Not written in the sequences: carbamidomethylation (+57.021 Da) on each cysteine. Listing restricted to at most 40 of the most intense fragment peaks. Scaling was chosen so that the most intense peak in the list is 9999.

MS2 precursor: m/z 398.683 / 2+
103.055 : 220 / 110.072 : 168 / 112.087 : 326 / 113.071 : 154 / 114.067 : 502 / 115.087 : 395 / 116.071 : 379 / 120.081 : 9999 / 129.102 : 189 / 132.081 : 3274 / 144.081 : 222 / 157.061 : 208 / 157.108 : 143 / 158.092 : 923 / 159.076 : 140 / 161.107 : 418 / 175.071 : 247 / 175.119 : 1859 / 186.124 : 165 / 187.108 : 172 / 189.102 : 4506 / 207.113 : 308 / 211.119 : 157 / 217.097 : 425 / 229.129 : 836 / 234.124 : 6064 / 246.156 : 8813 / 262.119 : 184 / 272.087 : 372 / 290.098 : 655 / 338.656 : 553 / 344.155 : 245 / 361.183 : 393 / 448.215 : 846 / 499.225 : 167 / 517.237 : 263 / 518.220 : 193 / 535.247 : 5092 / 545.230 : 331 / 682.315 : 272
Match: NFDSSAR, 80%; NFESSGR, 5%
Another sequence also explains some of the peaks.
Ions assigned under the best match: 112.09 (Imm-R-NH3) | 120.08 (Imm-F) | 157.06 (internal-SS-H2O) | 157.11 (y1-H2O) | 158.09 (y1-NH3) | 159.08 (internal-SA) | 175.07 (internal-SS) | 175.12 (y1) | 229.13 (y2-NH3) | 234.12 (a2) | 246.16 (y2) | 262.12 (b2) | 272.09 (internal-DSS-H2O) | 290.10 (internal-DSS) | 517.24 (y5-H2O) | 518.22 (y5-NH3) | 535.25 (y5) | 682.32 (y6)

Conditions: Proteins were subjected to digestion with trypsin.